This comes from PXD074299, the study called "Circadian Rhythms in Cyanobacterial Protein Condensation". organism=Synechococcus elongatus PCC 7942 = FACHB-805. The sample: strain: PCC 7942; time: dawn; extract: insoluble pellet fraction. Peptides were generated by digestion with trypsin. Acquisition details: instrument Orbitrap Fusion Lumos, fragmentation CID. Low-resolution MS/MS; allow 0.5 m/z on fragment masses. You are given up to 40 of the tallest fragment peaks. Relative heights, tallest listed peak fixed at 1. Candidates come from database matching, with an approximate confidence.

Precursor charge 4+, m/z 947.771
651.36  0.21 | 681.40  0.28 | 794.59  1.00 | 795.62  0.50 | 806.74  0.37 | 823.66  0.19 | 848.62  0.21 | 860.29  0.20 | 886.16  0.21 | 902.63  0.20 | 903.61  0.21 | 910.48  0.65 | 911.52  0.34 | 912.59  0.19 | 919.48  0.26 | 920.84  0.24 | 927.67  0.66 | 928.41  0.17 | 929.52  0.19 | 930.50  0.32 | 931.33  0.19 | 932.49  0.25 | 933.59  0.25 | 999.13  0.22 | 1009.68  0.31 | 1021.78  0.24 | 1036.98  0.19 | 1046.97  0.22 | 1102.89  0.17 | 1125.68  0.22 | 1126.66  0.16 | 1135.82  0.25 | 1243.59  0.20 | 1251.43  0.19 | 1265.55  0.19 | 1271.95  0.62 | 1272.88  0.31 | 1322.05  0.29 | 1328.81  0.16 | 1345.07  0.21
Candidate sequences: {"[TMT6plex]-ALAPVLPELIGGSADLTHSNLTELHVSGDFQK[TMT6plex]": "99%"}
PTMs: a TMT 6/10/11-plex tag on the N-terminus and a TMT 6/10/11-plex tag on K32
Molecular formula: C164[13C]8H277N41[15N]2O52
Monoisotopic mass: 3787.0562 Da
Bond coverage: 12 of 31
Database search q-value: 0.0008
Taxon: Synechococcus elongatus
Cleavage: one end was not made by the enzyme
Order not fixed by the main ion series: A1-L2, A3-V5, P7-I10, G12-A14, D15-L16, T17-H18, S19-L24, S27-D29, F30-K32
Peak identities:
y3	651.36
b5	681.40
b6	794.59
b6 isotope	795.62
y14++	902.63
y6	910.48
y6 isotope	911.52
y26+++	999.13
y7	1009.68
y16++	1021.78
y30+++	1125.68
y18++	1135.82
y21++	1243.59
y22++	1271.95
b24++	1322.05